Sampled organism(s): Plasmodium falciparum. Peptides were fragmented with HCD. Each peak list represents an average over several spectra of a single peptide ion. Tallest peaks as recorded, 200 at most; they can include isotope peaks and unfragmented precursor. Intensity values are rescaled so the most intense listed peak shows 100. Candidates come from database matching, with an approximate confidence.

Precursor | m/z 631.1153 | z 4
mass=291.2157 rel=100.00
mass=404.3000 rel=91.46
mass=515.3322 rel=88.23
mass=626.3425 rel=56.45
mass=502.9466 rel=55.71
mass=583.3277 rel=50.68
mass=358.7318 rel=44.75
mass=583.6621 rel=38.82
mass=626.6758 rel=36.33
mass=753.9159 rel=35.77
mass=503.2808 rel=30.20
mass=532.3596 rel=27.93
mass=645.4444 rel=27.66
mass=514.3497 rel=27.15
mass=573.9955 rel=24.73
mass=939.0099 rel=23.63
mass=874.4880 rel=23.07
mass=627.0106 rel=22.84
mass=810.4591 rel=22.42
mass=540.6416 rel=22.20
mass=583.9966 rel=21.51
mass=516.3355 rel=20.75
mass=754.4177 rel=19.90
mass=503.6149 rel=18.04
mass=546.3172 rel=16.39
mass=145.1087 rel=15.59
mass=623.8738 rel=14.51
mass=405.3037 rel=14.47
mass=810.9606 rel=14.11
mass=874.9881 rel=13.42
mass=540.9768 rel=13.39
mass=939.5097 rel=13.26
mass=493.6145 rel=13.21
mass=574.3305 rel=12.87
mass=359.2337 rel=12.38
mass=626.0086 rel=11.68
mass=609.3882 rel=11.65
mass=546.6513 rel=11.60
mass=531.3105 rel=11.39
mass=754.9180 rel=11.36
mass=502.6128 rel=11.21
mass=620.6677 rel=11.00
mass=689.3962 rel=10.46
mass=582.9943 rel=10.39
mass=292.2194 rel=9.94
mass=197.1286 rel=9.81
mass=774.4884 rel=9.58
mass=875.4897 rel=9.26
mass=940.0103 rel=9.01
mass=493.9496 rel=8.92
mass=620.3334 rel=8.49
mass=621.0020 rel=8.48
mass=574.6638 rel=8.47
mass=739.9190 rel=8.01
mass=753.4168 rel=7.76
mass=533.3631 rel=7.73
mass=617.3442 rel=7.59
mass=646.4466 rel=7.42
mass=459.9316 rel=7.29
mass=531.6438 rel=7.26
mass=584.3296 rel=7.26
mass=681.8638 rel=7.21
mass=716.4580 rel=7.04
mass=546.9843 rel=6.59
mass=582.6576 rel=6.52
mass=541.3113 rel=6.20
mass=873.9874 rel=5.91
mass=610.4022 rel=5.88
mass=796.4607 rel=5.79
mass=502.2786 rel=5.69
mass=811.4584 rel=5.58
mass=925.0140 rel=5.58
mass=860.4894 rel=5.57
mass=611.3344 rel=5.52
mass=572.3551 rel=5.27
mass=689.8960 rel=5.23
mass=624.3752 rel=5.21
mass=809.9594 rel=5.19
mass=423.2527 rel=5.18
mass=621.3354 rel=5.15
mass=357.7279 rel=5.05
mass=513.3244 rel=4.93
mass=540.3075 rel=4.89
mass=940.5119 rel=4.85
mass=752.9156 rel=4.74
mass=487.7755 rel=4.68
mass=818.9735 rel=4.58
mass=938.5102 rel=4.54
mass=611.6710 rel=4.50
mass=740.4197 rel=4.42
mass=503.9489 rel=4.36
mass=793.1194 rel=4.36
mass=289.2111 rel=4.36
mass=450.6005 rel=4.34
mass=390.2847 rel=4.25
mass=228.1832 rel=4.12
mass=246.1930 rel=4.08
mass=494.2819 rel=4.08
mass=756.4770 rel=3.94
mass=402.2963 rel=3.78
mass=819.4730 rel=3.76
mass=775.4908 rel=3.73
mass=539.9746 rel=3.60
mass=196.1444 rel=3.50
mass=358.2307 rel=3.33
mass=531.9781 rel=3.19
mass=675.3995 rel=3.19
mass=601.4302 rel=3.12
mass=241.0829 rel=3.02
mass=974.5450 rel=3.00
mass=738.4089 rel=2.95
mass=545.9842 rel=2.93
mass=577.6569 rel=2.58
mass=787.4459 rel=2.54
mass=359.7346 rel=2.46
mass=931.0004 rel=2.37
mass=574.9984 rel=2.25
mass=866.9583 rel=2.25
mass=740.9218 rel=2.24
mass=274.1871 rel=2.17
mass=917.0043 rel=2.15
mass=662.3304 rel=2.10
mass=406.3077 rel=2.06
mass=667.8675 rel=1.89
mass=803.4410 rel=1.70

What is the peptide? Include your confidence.
[iTRAQ4plex]-ALK[iTRAQ4plex]DEEK[iTRAQ4plex]MELQEIQLK[iTRAQ4plex]
Estimated confidence: 0.99

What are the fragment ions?
| m/z | ion |
|---|---|
| 145.1087 | cleaved tag |
| 274.1871 | y1-NH3 |
| 291.2157 | y1 |
| 292.2194 | y1 13C |
| 358.7318 | b4++ |
| 359.2337 | b4++ 13C |
| 359.7346 | b4++ 13C2 |
| 404.3000 | y2 |
| 405.3037 | y2 13C |
| 406.3077 | y2 13C2 |
| 423.2527 | b5++ |
| 459.9316 | b8+++ |
| 487.7755 | b6++ |
| 502.9466 | b9+++ |
| 503.2808 | b9+++ 13C |
| 503.6149 | b9+++ 13C2 |
| 503.9489 | b9+++ 13C3 |
| 514.3497 | y3-H2O |
| 515.3322 | y3-NH3 |
| 516.3355 | y3-NH3 13C |
| 532.3596 | y3 |
| 533.3631 | y3 13C |
| 540.6416 | b10+++ |
| 540.9768 | b10+++ 13C |
| 541.3113 | b10+++ 13C2 |
| 583.3277 | b11+++ |
| 583.6621 | b11+++ 13C |
| 583.9966 | b11+++ 13C2 |
| 584.3296 | b11+++ 13C3 |
| 601.4302 | b3 |
| 623.8738 | b7++ |
| 624.3752 | b7++ 13C |
| 626.3425 | b12+++ |
| 626.6758 | b12+++ 13C |
| 627.0106 | b12+++ 13C2 |
| 645.4444 | y4 |
| 646.4466 | y4 13C |
| 662.3304 | internal-EEK[iTRAQ4plex]M |
| 689.3962 | b8++ |
| 689.8960 | b8++ 13C |
| 716.4580 | b4 |
| 753.9159 | b9++ |
| 754.4177 | b9++ 13C |
| 754.9180 | b9++ 13C2 |
| 756.4770 | y5-H2O |
| 774.4884 | y5 |
| 775.4908 | y5 13C |
| 810.4591 | b10++ |
| 810.9606 | b10++ 13C |
| 811.4584 | b10++ 13C2 |
| 874.4880 | b11++ |
| 874.9881 | b11++ 13C |
| 875.4897 | b11++ 13C2 |
| 939.0099 | b12++ |
| 939.5097 | b12++ 13C |
| 940.0103 | b12++ 13C2 |
| 940.5119 | b12++ 13C3 |
| 974.5450 | b6 |

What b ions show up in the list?
b3, b4, b5, b6, b7, b8, b9, b10, b11 and b12.